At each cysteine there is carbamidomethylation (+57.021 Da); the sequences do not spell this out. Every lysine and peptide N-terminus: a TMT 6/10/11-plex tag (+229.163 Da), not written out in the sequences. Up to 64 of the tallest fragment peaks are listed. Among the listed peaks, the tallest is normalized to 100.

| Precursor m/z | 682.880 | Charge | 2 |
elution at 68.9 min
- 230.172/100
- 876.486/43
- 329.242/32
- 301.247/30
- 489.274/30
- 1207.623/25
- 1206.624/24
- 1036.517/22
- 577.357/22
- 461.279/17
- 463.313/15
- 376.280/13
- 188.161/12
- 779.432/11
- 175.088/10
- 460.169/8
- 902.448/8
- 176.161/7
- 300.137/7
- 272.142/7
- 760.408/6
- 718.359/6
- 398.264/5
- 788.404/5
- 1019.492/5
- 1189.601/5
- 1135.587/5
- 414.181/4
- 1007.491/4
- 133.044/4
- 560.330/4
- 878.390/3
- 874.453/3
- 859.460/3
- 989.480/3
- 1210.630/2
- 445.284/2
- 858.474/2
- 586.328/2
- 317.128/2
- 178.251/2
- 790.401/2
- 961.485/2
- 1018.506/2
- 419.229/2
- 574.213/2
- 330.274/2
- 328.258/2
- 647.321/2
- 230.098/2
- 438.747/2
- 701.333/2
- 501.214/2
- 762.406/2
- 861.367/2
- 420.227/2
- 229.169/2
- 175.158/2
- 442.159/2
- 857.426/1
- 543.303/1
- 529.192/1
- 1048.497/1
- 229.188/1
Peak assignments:
y1 376.280
y2 463.313
y3 577.357
y4 779.432
y5 876.486
y5(2+) 438.747
y6 1036.517
b1 329.242
b2 489.274
b3 586.328
b4 788.404
b5 902.448
b6 989.480
y3-17 560.330
y4-17 762.406
y5-18 858.474
y5-17 859.460
y6-18 1018.506
y6-17 1019.492
a1 301.247
a2 461.279
a4 760.408
a5 874.453
a6 961.485
int(PW[Oxidation]-28) 272.142
int(PW[Oxidation]) 300.137
int(W[Oxidation]N) 317.128
int(PW[Oxidation]N) 414.181
int(CPW[Oxidation]) 460.169
int(PW[Oxidation]NS) 501.214
int(CPW[Oxidation]N) 574.213
immonium C(cam) 133.044
intact tag 230.172
Leading candidate: VCPW[Oxidation]NSK (90%)
Mods: oxidation on W4
Molecular formula: C55[13C]8H99N13[15N]2O16S
Explained intensity: 75%
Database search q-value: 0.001

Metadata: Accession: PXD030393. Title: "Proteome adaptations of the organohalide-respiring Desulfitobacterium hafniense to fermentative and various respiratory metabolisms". Species: Desulfitobacterium hafniense DCB-2. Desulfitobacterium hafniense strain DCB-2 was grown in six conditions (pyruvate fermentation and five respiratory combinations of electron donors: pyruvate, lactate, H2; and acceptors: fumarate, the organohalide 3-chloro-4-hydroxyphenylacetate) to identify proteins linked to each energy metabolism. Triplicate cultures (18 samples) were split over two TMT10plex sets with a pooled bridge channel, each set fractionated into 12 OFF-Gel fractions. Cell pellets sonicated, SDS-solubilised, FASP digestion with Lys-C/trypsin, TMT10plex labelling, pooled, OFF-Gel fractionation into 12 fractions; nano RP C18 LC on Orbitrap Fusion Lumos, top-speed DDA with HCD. Sample details: strain: DCB-2; material: cells; extract: OFF-Gel peptide fraction; fraction: 12. Proteins were digested with trypsin. How were the spectra acquired? On Orbitrap Fusion Lumos, using HCD.